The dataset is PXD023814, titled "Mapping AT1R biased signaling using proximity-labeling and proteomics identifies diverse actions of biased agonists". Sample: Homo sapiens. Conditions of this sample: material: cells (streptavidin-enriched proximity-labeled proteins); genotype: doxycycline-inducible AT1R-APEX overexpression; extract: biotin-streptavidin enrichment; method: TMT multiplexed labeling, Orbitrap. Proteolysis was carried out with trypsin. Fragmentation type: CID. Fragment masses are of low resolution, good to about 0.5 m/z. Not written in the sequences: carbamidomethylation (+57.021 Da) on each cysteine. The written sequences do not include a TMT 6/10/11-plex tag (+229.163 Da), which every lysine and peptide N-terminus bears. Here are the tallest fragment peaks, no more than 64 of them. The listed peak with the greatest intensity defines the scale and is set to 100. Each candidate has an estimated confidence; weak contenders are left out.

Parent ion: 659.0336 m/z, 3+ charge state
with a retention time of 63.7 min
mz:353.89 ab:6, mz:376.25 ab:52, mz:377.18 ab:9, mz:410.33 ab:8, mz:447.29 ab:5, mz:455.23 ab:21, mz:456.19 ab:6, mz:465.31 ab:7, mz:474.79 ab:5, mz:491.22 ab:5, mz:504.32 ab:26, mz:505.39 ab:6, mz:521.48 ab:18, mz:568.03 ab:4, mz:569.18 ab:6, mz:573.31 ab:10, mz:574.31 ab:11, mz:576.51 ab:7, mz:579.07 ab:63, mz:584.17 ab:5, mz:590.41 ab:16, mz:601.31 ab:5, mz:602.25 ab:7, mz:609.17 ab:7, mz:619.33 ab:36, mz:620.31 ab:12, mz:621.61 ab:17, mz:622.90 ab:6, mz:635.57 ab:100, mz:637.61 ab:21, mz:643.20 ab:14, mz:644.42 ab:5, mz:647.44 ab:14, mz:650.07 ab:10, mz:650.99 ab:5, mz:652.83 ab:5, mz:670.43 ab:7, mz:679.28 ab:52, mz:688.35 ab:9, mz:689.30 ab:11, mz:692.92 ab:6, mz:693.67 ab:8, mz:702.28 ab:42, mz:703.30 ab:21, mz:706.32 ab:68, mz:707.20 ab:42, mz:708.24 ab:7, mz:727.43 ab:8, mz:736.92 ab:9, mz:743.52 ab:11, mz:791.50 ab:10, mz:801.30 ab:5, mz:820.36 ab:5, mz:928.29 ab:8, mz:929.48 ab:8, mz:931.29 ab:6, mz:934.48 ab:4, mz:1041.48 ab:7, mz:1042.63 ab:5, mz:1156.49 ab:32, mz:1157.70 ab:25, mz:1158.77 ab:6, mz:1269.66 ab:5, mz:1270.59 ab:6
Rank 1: PFVEPELDISDQK
Reliability: firm, 99%
Theoretical neutral mass: 1974.0716 Da
Explained intensity: 64%
Bonds covered: 8 of 12
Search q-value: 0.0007
From protein: MAP/microtubule affinity-regulating kinase 3 (MARK3, P27448)
Protein positions: 318-330
Stretches of unproven order: P1-V3, P5-L7
Marked peaks:
376.25	y1
504.32	y2
619.33	y3
706.32	y4
410.33	y5++
934.48	y6
637.61	y9++
573.31	b3
1041.48	b7
521.48	b7++
1156.49	b8
579.07	b8++
1269.66	b9
635.57	b9++
679.28	b10++
601.31	y3-H2O
602.25	y3-NH3
688.35	y4-H2O
689.30	y4-NH3
692.92	y10-H2O++
727.43	b11-H2O++
791.50	b12-H2O++
702.28	b4 or y10++
377.18	y1 isotope
505.39	y2 isotope
620.31	y3 isotope
1042.63	b7 isotope